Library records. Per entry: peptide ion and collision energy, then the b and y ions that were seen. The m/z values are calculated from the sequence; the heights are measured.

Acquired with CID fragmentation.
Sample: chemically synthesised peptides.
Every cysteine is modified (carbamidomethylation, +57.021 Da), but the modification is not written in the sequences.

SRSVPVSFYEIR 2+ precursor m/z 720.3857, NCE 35
244.140 <471> [b2] 288.203 <4992> [y2] 331.172 <577> [b3] 357.201 <31> [b7^2] 407.708 <66> [y6^2]
417.246 <112> [y3] 430.241 <755> [b4] 457.243 <13> [y7^2] 505.769 <199> [y8^2] 512.267 <113> [b9^2]
527.294 <217> [b5] 555.303 <47> [y9^2] 576.788 <73> [b10^2] 580.309 <331> [y4] 626.362 <618> [b6]
633.330 <60> [b11^2] 676.870 <136> [y11^2] 713.394 <344> [b7] 727.377 <341> [y5] 814.409 <1119> [y6]
860.462 <1247> [b8] 913.478 <291> [y7] 1010.531 <6635> [y8] 1023.526 <914> [b9] 1109.599 <1067> [y9]
1152.568 <9999> [b10] 1196.631 <2780> [y10] 1265.652 <1332> [b11] 1352.732 <3> [y11]

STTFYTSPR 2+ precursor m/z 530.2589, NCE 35
175.119 <265> [y1] 189.087 <1266> [b2] 272.172 <4890> [y2] 290.135 <475> [b3] 312.161 <75> [y5^2]
359.204 <6401> [y3] 385.695 <153> [y6^2] 436.219 <6835> [y7^2] 437.203 <2005> [b4] 460.251 <6943> [y4]
486.743 <273> [y8^2] 600.266 <2751> [b5] 623.315 <9999> [y5] 701.314 <2893> [b6] 770.383 <6093> [y6]
788.346 <933> [b7] 871.431 <6108> [y7] 885.399 <71> [b8] 972.479 <7> [y8]

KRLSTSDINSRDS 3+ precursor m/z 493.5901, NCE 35
143.105 <43> [b2^2] 189.093 <114> [y3^2] 221.077 <116> [y2] 243.163 <47> [b4^2] 285.203 <340> [b2]
289.630 <201> [y5^2] 293.687 <157> [b5^2] 337.203 <755> [b6^2] 346.172 <527> [y6^2] 377.178 <1485> [y3]
394.717 <5414> [b7^2] 398.287 <176> [b3] 403.686 <373> [y7^2] 447.202 <611> [y8^2] 451.259 <2602> [b8^2]
464.210 <4272> [y4] 485.319 <2502> [b4] 508.280 <664> [b9^2] 541.241 <175> [y10^2] 578.253 <9999> [y5]
586.367 <762> [b5] 597.784 <273> [y11^2] 629.847 <517> [b11^2] 673.399 <594> [b6] 687.360 <2241> [b12^2]
691.337 <2372> [y6] 788.426 <1625> [b7] 806.364 <687> [y7] 893.396 <253> [y8] 901.510 <281> [b8]
994.444 <30> [y9] 1015.553 <9> [b9] 1081.476 <10> [y10]

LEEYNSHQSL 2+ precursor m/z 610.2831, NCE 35
219.134 <557> [y2] 243.134 <5327> [b2] 286.145 <11> [y5^2] 343.167 <10> [y6^2] 347.193 <391> [y3]
372.177 <2079> [b3] 424.698 <90> [y7^2] 437.190 <36> [b7^2] 484.251 <1350> [y4] 489.220 <911> [y8^2]
501.220 <751> [b8^2] 535.240 <3178> [b4] 544.736 <6171> [b9^2] 553.741 <1284> [y9^2] 571.283 <2649> [y5]
649.283 <752> [b5] 685.326 <3598> [y6] 736.315 <330> [b6] 848.390 <4548> [y7] 873.374 <910> [b7]
977.432 <9999> [y8] 1001.432 <1384> [b8] 1088.464 <557> [b9] 1106.475 <659> [y9]

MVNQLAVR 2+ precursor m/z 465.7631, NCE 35
175.119 <913> [y1] 231.116 <2566> [b2] 274.187 <1460> [y2] 293.687 <43> [y5^2] 345.159 <3166> [b3]
345.224 <3166> [y3] 350.709 <1114> [y6^2] 400.243 <358> [y7^2] 458.309 <1905> [y4] 473.218 <255> [b4]
586.302 <2245> [b5] 586.367 <2245> [y5] 657.339 <699> [b6] 700.410 <9999> [y6] 756.407 <751> [b7]
799.478 <886> [y7]

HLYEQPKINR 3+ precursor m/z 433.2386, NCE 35
126.079 <1> [b2^2] 145.085 <5> [y2^2] 175.119 <266> [y1] 207.610 <19> [b3^2] 251.150 <2447> [b2]
265.674 <226> [y4^2] 272.132 <177> [b4^2] 289.162 <374> [y2] 314.200 <1573> [y5^2] 336.161 <78> [b5^2]
384.687 <81> [b6^2] 402.246 <2275> [y3] 414.214 <475> [b3] 448.735 <71> [b7^2] 505.277 <152> [b8^2]
524.283 <9999> [y8^2] 530.341 <709> [y4] 543.256 <1034> [b4] 562.298 <166> [b9^2] 580.825 <6865> [y9^2]
627.394 <2676> [y5] 671.315 <781> [b5] 755.452 <274> [y6] 768.367 <41> [b6] 884.495 <168> [y7]
896.462 <25> [b7] 1009.547 <1> [b8] 1047.558 <5> [y8] 1123.589 <1> [b9]

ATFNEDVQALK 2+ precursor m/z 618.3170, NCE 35
173.092 <5> [b2] 260.197 <773> [y2] 320.160 <51> [b3] 331.234 <1828> [y3] 337.198 <7> [y6^2]
401.719 <18> [y7^2] 434.203 <530> [b4] 458.740 <97> [y8^2] 459.293 <2389> [y4] 532.275 <9999> [y9^2]
558.361 <1437> [y5] 563.246 <881> [b5] 582.798 <1132> [y10^2] 673.388 <3523> [y6] 678.273 <513> [b6]
777.341 <609> [b7] 802.430 <2822> [y7] 905.400 <629> [b8] 916.473 <3386> [y8] 976.437 <778> [b9]
1063.542 <1880> [y9] 1089.521 <1764> [b10] 1164.589 <10> [y10]